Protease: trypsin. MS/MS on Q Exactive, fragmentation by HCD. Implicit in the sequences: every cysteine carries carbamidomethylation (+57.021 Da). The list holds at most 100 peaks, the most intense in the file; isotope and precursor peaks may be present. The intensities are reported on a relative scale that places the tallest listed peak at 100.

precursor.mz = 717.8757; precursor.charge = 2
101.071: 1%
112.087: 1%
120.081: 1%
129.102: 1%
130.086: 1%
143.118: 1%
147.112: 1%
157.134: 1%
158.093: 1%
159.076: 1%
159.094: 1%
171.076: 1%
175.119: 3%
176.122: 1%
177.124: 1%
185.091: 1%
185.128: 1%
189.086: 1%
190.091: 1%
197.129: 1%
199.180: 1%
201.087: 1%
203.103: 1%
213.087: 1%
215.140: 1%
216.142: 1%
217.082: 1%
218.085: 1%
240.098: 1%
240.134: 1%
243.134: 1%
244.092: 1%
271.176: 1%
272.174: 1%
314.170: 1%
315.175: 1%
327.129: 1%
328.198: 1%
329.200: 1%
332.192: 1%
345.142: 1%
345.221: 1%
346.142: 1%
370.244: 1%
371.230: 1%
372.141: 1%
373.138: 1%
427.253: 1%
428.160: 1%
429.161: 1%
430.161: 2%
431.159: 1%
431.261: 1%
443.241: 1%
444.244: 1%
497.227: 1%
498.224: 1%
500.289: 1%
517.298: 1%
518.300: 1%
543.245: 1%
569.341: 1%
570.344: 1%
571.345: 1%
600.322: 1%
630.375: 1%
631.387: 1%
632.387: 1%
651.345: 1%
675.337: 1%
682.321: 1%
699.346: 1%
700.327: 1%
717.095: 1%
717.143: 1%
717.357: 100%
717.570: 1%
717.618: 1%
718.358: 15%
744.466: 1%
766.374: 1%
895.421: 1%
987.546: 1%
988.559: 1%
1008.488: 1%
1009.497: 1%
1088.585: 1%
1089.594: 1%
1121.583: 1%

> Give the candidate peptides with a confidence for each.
{"LAELLDEGYVGQK": "very high"}

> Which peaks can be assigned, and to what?
147.112 is y1 | 332.192 is y3 | 431.261 is y4 | 651.345 is y6 | 895.421 is y8 | 1008.488 is y9 | 1121.583 is y10 | 185.128 is b2 | 314.170 is b3 | 427.253 is b4 | 129.102 is y1-H2O | 130.086 is y1-NH3 | 157.134 is a2 | 101.071 is imm. Q | 315.175 is b3 iso1 | 1009.497 is y9 iso1

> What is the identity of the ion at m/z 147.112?
The ion y1 gives the peak at m/z 147.112; it corresponds to the last residue (K), charge 1+.

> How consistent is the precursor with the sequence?
The computed m/z is 717.8774; the error is therefore -2.3 ppm.